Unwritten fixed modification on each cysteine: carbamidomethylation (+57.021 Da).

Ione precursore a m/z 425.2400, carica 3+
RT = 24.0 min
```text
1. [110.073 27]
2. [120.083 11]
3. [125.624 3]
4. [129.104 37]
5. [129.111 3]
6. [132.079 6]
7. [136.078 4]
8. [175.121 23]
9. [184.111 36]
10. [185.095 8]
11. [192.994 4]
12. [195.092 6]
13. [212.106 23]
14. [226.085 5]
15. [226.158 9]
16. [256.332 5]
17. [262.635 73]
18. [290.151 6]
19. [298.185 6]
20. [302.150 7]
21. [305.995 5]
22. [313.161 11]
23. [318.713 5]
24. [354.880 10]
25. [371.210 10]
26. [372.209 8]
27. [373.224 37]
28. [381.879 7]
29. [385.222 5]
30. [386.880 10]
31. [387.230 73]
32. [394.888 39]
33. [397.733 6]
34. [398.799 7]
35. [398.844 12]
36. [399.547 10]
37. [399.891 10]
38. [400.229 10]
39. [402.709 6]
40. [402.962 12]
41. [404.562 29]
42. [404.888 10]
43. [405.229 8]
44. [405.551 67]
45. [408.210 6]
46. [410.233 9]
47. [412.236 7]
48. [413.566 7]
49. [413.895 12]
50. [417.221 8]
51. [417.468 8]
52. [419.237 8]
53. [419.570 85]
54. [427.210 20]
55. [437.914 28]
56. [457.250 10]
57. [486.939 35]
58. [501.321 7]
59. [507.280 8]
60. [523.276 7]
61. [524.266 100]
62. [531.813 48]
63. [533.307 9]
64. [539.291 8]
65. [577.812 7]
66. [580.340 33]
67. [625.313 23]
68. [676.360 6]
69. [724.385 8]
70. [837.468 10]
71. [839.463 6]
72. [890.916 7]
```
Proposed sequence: NPPKLVTPHDR
Chance of being right: 99%
Modified residues: none; Theoretical neutral mass: 1272.6939 Da; Bonds covered: 9 of 10; Species: Homo sapiens; Observed mass: 1272.698 Da; Order taken from the database: P3-K4
Fragment matches: 524.266 [y(4)], 419.570 [precursor-NH3+++], 387.230 [y(10)+++], 262.635 [y(4)++], 531.813 [y(9)++], 184.111 [a(2)], 580.340 [y(10)++], 110.073 [imm. H], 212.106 [b(2)], 175.121 [y(1)], 625.313 [y(5)], 427.210 [y(3)], 313.161 [y(5)++], 837.468 [y(7)], 354.880 [y(9)+++], 226.158 [internal PK], 410.233 [y(7)-H2O++], 419.237 [y(7)++], 724.385 [y(6)], 290.151 [y(2)]

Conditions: Origin (species): Homo sapiens. The digestion used trypsin. The peptide ions were fragmented by HCD.